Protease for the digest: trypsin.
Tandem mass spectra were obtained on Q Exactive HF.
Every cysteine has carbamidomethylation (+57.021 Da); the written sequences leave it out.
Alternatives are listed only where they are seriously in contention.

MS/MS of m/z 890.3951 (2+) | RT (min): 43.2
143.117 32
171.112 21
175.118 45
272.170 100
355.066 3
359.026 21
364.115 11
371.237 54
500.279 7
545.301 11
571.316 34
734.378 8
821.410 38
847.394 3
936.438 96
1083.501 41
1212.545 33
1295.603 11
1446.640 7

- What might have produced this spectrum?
  AVYSM(+15.99)EFDSYAEVPR
Match confidence: 99%

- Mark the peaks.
  y2 at 272.170, y8 at 936.438, y3 at 371.237, y1 at 175.118, y9 at 1083.501, y7 at 821.410, y5 at 571.316, y10 at 1212.545, a2 at 143.117, b2 at 171.112, int(SM(+15.99)E) at 364.115, y6 at 734.378, y4 at 500.279